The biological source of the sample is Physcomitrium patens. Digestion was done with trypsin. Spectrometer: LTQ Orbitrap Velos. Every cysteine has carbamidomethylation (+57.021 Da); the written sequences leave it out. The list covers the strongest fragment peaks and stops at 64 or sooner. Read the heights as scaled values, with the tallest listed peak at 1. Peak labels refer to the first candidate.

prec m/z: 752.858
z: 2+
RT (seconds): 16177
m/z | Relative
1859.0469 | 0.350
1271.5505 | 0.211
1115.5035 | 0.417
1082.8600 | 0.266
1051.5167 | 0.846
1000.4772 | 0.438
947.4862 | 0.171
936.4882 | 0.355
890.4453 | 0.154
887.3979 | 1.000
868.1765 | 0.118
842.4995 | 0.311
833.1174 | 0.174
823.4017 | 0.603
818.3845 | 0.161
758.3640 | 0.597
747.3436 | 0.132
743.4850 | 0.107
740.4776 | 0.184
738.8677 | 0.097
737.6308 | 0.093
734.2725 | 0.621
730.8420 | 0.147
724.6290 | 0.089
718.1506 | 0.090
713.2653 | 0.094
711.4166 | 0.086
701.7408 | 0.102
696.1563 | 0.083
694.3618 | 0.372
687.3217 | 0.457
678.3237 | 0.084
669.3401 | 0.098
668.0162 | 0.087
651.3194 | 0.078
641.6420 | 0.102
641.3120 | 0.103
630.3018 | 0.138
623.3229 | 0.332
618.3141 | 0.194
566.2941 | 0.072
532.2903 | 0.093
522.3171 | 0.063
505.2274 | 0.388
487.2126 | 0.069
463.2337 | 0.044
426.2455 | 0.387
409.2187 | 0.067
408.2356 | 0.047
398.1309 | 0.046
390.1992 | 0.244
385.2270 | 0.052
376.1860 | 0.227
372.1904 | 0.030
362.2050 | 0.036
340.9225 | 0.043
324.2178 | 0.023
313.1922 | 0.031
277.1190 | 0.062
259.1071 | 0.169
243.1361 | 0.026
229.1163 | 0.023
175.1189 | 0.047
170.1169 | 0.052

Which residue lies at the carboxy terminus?
Arginine, R.

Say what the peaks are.
y1 +R 175.12, y4 +PPG 426.25, y6 +GM(ox) 630.30, y7 +G 687.32, y8 +A 758.36, y9 +E 887.40, y10 +I 1000.48, y11 +D 1115.50, b2 +(ac)-SF 277.12, b3 +L 390.20, b4 +D 505.23, b5 +I 618.31, b6 +E 747.34, b7 +A 818.38, y4-H2O 408.24, y4-NH3 409.22, y7-CH4SO 623.32, y8-CH4SO 694.36, y9-CH4SO 823.40, y10-CH4SO 936.49, y11-CH4SO 1051.52, b2-H2O 259.11, b3-H2O 372.19, b4-H2O 487.21, a3 362.21, internal-LD 229.12, internal-FLD 376.19

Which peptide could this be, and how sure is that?
(ac)-SFLDIEAGGM(ox)PPGR, 0.99

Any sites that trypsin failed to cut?
No missed cleavages.

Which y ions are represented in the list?
y1, y4, y6, y7, y8, y9, y10 and y11.

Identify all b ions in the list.
b2, b3, b4, b5, b6 and b7.